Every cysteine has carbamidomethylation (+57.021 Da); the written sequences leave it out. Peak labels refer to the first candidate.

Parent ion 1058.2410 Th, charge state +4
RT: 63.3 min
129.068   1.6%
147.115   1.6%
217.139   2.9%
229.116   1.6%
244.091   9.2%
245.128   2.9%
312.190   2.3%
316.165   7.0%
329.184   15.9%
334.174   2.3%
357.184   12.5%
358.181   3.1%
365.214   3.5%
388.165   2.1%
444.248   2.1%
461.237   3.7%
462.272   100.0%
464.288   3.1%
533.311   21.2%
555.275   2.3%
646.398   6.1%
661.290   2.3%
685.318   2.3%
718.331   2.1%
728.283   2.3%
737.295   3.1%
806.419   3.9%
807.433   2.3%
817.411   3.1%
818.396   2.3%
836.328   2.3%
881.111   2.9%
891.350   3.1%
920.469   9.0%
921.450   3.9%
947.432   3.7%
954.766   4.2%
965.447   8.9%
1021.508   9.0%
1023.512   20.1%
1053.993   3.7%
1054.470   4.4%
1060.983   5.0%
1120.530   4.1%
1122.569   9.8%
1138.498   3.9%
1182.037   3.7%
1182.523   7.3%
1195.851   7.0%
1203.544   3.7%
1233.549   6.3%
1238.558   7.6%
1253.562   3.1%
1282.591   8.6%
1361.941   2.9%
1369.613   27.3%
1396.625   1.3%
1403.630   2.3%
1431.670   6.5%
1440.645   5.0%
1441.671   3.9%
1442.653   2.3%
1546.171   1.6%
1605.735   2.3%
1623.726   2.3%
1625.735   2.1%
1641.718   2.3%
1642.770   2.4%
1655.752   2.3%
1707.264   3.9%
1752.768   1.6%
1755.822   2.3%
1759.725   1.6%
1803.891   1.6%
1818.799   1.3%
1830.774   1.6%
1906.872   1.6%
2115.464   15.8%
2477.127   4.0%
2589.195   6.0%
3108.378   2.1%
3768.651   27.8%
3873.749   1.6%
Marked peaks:
| m/z | ion |
|---|---|
| 129.068 | b2+ |
| 147.115 | y1+ |
| 229.116 | internal-DI |
| 244.091 | b3+ |
| 245.128 | internal-PF |
| 312.190 | internal-IPT |
| 316.165 | internal-APF |
| 365.214 | y3+ |
| 388.165 | internal-NCL |
| 461.237 | internal-PTYV |
| 462.272 | y4+ |
| 533.311 | y5+ |
| 555.275 | b6+ |
| 646.398 | y6+ |
| 685.318 | y12++ |
| 718.331 | b7+ |
| 806.419 | y7+ |
| 817.411 | b8+ |
| 920.469 | y8+ |
| 1021.508 | y9+ |
| 1053.993 | parent-NH3++++ |
| 1120.530 | b11+ |
| 1122.569 | y10+ |
| 1138.498 | y31+++ |
| 1182.037 | b22++ |
| 1238.558 | b23++ |
| 1282.591 | y11+ |
| 1369.613 | y12+ |
| 1440.645 | y13+ |
| 1546.171 | b29-NH3++ |
| 1623.726 | y15-H2O+ |
| 1641.718 | y15+ |
| 1655.752 | b31++ |
| 1707.264 | y31++ |
| 1752.768 | b16-NH3+ |
| 2115.464 | parent++ |
| 2589.195 | b24+ |
| 3108.378 | b29+ |
| 3768.651 | b35+ |
| 3873.749 | y35+ |
Leading candidate: GADIPTYVM(+15.99)GVNEQDYGHDVANIISNASCTTNCLAPFAK
Confidence: 0.99
Modified residues: oxidation on M9
Formula: C180H277N49O63S3
Calculated mass: 4228.9140 Da
Precursor error: +4.9 ppm
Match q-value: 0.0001
Order taken from the database: G1-A2, P5-T6, M9-V11, N12-N22, S25-N26, F37-A38

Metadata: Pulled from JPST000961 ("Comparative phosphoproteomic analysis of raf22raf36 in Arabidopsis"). The sample under study is from Arabidopsis thaliana. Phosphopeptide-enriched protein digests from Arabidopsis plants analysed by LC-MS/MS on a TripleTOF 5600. The proteins had been digested by trypsin. MS/MS acquired on TripleTOF 5600.